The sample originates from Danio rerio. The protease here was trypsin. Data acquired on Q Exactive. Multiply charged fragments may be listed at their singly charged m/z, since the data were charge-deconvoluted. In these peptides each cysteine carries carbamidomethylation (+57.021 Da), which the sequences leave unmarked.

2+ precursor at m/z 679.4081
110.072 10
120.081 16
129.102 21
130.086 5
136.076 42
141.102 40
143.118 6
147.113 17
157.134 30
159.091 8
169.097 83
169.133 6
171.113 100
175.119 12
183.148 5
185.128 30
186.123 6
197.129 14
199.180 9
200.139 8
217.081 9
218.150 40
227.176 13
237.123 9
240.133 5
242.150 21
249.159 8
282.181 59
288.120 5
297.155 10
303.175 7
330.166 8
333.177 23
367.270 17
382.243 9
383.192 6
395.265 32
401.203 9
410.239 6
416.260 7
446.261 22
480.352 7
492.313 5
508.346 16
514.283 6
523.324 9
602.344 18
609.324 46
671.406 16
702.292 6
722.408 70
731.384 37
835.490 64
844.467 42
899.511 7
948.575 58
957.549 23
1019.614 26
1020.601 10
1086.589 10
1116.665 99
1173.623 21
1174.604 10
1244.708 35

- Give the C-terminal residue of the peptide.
  K, that is, lysine.

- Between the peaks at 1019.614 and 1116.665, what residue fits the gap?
  The residue mass of proline (P) is 97.053, which matches the gap of 97.051.

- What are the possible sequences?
  IGAPALLLYIDAK
Probability correct: 99%

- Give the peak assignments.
  147.113 y1+, 218.150 y2+, 333.177 y3+, 446.261 y4+, 609.324 y5+, 722.408 y6+, 835.490 y7+, 948.575 y8+, 1019.614 y9+, 1116.665 y10+, 171.113 b2+, 242.150 b3+, 410.239 b5+, 523.324 b6+, 129.102 y1-H2O+, 130.086 y1-NH3+, 200.139 y2-H2O+, 143.118 a2+, 382.243 a5+, 141.102 internal-AP-CO, 157.134 internal-AL-CO, 169.097 internal-AP, 185.128 internal-AL, 199.180 internal-LL-CO, 227.176 internal-LL, 240.133 internal-APA, 282.181 internal-PAL, 297.155 internal-GAPA, 395.265 internal-PALL, 508.346 internal-PALLL, 136.076 imm Y